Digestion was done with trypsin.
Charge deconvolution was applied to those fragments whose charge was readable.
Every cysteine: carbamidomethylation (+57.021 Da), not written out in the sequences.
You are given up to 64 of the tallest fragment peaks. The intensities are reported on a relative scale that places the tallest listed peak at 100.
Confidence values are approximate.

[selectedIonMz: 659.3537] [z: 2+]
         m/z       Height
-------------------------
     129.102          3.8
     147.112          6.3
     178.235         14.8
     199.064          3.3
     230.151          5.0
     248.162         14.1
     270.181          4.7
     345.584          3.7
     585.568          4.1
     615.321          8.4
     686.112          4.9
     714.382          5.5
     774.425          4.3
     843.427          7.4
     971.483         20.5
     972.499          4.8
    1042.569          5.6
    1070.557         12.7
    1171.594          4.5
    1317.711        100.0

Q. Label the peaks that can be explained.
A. 147.112 [y1 +K], 248.162 [y2 +T], 615.321 [b5], 714.382 [b6 +V], 843.427 [b7 +E], 971.483 [b8 +Q], 1070.557 [b9 +V], 1171.594 [b10 +T], 129.102 [y1-H2O], 230.151 [y2-H2O], 1317.711 [p]

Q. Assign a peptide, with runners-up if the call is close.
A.
#1 IRTEDVEQVTK	confident

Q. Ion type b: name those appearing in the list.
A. b5, b6, b7, b8, b9 and b10.

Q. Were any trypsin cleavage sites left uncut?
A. 1, C-terminal to R2.

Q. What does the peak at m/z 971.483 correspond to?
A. The ion b8 accounts for m/z 971.483: the first 8 residues (IRTEDVEQ), charge 1+.

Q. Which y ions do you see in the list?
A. y1 and y2.